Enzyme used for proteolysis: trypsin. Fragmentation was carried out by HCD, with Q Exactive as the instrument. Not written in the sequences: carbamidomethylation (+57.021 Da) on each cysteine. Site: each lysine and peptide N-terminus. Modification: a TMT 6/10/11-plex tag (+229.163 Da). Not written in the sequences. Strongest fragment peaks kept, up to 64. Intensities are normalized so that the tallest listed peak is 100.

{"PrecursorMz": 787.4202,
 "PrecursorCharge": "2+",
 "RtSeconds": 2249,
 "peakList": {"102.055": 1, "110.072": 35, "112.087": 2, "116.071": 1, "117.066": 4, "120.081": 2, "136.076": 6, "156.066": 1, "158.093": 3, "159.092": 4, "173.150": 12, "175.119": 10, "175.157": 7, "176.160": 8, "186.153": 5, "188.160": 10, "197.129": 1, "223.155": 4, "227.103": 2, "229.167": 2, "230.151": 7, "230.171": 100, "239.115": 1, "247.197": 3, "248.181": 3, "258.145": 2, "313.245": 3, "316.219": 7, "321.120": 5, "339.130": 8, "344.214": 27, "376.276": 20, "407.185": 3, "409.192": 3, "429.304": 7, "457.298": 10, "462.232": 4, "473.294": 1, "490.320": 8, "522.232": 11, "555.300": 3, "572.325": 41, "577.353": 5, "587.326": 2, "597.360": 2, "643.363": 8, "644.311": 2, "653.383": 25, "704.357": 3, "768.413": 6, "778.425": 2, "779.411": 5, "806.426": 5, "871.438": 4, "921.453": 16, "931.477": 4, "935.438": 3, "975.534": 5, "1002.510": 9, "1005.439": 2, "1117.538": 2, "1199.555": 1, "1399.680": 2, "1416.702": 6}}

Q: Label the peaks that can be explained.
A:
136.076  imm(Y)
230.171  tag ion
316.219  a1
344.214  b1
376.276  y1
429.304  a2
457.298  b2
473.294  y2-NH3
490.320  y2
555.300  b3-NH3
572.325  b3
643.363  b4
653.383  y3
768.413  y4
806.426  b5
921.453  b6
931.477  y5
1002.510  y6
1117.538  y7

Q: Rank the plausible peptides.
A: NLDAYDYNK
Confidence: 99%
Alternative assignments: none in contention

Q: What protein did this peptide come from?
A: tRNA endonuclease ANKZF1 (Ankzf1, Q80UU1), residues 613 to 621.